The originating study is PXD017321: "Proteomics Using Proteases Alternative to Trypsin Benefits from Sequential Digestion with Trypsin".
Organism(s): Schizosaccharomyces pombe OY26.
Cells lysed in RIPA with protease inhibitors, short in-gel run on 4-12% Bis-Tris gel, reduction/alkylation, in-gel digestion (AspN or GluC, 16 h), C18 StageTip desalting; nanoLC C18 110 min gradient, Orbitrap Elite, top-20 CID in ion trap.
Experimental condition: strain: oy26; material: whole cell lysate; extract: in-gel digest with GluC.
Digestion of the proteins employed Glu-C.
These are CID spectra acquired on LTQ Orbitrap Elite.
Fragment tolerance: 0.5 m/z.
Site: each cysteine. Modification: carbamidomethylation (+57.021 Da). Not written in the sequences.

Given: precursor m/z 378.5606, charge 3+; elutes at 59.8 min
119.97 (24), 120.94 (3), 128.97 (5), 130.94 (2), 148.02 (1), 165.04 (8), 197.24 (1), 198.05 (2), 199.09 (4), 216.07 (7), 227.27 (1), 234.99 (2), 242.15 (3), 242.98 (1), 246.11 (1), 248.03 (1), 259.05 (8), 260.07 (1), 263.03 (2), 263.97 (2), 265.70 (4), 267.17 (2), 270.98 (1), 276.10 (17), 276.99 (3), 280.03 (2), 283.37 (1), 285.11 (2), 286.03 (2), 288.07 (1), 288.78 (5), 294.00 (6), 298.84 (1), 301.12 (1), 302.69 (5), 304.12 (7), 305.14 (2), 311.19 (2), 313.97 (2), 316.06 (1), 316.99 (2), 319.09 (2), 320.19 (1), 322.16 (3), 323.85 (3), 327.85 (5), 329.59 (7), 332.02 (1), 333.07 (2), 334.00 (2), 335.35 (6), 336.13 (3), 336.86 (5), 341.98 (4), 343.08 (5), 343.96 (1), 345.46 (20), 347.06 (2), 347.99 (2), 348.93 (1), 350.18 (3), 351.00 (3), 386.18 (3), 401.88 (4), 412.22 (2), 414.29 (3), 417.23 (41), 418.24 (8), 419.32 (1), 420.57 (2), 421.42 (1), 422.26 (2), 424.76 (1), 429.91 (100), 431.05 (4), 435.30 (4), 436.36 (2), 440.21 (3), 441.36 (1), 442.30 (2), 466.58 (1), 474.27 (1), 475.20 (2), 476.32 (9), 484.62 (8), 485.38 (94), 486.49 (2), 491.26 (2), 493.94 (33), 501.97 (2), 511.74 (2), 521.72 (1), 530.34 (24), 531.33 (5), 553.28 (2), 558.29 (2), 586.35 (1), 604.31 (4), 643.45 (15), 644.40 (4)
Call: FQSKLLIRE
ID confidence: near certain, 99%
Alternatives: none
Error: -0.4 ppm | Intensity explained: 48% | Bond coverage: 5 of 8 | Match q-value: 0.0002 | From protein: Uncharacterized protein C713.09 (SPBC713.09, Q9C1W6) | Protein's organism: Schizosaccharomyces pombe | Measured neutral mass: 1132.660 Da
Marked peaks: 119.97 (immonium F); 259.05 (b2-NH3); 265.70 (y4^2+); 276.10 (b2); 302.69 (b5^2+); 304.12 (y2); 322.16 (y5^2+); 417.23 (y3); 418.24 (y3 iso1); 429.91 (y7^2+); 491.26 (b4); 493.94 (y8^2+ or b8^2+); 530.34 (y4); 531.33 (y4 iso1); 604.31 (b5); 643.45 (y5); 644.40 (y5 iso1)